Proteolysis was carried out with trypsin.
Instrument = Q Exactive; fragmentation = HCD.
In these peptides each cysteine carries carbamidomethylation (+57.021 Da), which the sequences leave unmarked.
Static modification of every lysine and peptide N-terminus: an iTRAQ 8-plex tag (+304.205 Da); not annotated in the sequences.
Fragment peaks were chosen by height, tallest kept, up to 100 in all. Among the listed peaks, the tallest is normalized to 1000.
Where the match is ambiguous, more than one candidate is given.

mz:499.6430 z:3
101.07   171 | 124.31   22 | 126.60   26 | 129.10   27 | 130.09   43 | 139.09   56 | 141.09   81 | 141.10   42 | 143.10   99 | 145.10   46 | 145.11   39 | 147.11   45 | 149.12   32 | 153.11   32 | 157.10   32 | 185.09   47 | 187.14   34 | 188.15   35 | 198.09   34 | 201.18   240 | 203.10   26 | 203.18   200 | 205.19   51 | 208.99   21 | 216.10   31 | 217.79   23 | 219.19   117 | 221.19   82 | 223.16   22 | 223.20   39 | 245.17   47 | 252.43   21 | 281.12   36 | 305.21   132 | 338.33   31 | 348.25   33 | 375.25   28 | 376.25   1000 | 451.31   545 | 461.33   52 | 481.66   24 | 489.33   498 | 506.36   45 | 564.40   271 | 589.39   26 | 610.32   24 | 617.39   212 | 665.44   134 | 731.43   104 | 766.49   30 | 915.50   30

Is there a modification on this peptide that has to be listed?
Modifications to report: none.

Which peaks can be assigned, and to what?
451.31 -> y1 +K, 564.40 -> y2 +L, 665.44 -> y3 +T, 766.49 -> y4 +T, 376.25 -> b1 +A, 489.33 -> b2 +L, 617.39 -> b3 +Q, 731.43 -> b4 +N, 915.50 -> b6-H2O, 348.25 -> a1, 461.33 -> a2, 589.39 -> a3, 185.09 -> internal-TT-H2O, 198.09 -> internal-NT-H2O, 203.10 -> internal-TT, 216.10 -> internal-NT, 101.07 -> Imm-Q, 305.21 -> whole tag

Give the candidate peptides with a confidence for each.
ALQNTTLK (confidence 90%)